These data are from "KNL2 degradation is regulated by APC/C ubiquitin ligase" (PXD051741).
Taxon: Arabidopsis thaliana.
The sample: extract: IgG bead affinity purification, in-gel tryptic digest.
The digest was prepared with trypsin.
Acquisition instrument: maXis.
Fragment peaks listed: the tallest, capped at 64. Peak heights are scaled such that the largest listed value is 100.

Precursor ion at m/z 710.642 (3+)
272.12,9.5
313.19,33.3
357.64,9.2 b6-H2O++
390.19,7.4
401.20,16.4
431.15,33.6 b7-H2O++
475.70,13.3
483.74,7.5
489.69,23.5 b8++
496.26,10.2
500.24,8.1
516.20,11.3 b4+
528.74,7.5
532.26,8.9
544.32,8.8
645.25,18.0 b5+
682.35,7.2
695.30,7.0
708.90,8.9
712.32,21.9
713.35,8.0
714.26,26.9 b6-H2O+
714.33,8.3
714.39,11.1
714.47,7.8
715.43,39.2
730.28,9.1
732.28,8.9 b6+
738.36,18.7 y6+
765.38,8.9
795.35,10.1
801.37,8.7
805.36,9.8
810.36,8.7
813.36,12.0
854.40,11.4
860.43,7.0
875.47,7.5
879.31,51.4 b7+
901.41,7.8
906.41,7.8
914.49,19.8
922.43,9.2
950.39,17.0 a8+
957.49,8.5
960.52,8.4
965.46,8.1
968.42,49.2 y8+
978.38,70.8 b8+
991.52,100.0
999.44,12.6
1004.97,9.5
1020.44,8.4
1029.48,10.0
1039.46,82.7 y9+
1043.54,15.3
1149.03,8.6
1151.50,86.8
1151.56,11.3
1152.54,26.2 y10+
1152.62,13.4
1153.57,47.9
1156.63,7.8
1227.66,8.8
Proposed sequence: RDEDESM(+15.99)VLADDAEDLYK (prob. 90%)
Molecular formula: C87H136N22O38S
Theoretical neutral mass: 2128.9107 Da
Explained intensity: 37%
Cleavages seen: 8 of 17
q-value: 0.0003
Precursor neutral mass: 2128.904 Da